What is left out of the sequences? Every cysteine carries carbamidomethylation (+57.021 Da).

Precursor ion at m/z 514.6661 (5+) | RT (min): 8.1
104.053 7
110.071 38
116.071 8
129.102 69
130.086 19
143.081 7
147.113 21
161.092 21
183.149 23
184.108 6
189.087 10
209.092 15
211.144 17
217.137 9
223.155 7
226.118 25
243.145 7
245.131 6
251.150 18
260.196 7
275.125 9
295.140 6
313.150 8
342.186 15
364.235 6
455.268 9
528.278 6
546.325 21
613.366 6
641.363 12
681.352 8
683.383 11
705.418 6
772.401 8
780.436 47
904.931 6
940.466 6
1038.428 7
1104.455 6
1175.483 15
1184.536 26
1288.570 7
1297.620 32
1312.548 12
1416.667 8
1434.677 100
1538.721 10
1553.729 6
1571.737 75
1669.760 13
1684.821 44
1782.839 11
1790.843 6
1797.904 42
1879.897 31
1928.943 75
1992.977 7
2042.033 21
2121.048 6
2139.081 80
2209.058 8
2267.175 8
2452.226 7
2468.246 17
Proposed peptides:
1) TSNKPLMIIHHLDECPHSQALK [very high]
Modified residues: only the fixed ones | Chemical formula: C111H181N33O33S2 | Monoisotopic mass: 2568.2941 Da | Cleavages seen: 18 of 21 | Neutral mass: 2568.294 Da | Order not shown by the fragments: D13-E14, S18-A20
Assignments: [(104.053, "immonium M"), (110.071, "immonium H"), (129.102, "y1-H2O"), (130.086, "y1-NH3"), (147.113, "y1"), (161.092, "a2"), (183.149, "int(PL-CO)"), (189.087, "b2"), (211.144, "int(PL)"), (217.137, "int(LM-CO)"), (223.155, "int(IH-CO)"), (243.145, "int(NK)"), (245.131, "int(LM)"), (251.150, "int(IH)"), (260.196, "y2"), (275.125, "int(HH)"), (342.186, "int(PLM)"), (364.235, "int(IIH)"), (455.268, "int(PLMI)"), (528.278, "b5"), (546.325, "y5"), (613.366, "a6"), (641.363, "b6"), (681.352, "y17 3+"), (683.383, "y6"), (772.401, "b7"), (780.436, "y7"), (940.466, "y8"), (1184.536, "y10"), (1297.620, "y11"), (1416.667, "y12-H2O"), (1434.677, "y12"), (1553.729, "y13-H2O"), (1571.737, "y13"), (1684.821, "y14"), (1797.904, "y15"), (1928.943, "y16"), (2042.033, "y17"), (2139.081, "y18"), (2267.175, "y19"), (2468.246, "y21")]

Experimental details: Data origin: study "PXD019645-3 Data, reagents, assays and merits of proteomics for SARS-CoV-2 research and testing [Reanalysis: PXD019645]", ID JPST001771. Experimental condition: material: cells. Proteins were cut into peptides with trypsin. Instrument used: Orbitrap Fusion Lumos.